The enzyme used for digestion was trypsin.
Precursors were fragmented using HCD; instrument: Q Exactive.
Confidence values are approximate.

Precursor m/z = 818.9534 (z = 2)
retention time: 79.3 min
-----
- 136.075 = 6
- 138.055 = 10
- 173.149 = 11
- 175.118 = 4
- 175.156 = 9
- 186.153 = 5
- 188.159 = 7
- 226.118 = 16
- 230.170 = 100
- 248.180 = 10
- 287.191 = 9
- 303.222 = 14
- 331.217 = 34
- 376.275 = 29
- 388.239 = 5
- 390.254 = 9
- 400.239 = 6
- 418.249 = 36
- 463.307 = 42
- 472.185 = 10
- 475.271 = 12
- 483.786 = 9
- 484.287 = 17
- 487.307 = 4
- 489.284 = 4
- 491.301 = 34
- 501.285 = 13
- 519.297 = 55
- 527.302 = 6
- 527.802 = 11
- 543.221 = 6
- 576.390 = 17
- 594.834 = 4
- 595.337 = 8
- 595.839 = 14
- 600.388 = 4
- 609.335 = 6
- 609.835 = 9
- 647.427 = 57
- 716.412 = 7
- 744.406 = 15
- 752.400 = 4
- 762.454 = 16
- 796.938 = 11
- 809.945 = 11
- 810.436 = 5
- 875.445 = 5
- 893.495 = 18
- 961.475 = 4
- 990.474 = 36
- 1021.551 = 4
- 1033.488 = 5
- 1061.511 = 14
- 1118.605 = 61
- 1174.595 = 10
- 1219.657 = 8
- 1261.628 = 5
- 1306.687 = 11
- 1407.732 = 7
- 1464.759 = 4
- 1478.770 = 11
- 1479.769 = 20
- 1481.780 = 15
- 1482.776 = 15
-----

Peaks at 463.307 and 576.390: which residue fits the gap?
The interval measures 113.083 and matches leucine or isoleucine (L/I), residue mass 113.084.

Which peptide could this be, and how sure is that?
[TMT6plex]-TSTPQMDALSK[TMT6plex]
ID confidence: 99%
Close rivals: -

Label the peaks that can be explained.
int. PQ 226.118
cleaved tag 230.170
a1 303.222
b1 331.217
y1 376.275
a2 390.254
b2-H2O 400.239
b2 418.249
y2 463.307
int. PQMD 472.185
a3 491.301
b3-H2O 501.285
b3 519.297
int. PQMDA 543.221
y3 576.390
y4 647.427
a5 716.412
b5 744.406
y5 762.454
parent-H2O^2 809.945
parent-NH3^2 810.436
b6 875.445
y6 893.495
b7 990.474
y7 1021.551
b8 1061.511
y8 1118.605
b9 1174.595
y9 1219.657
b10 1261.628
y10 1306.687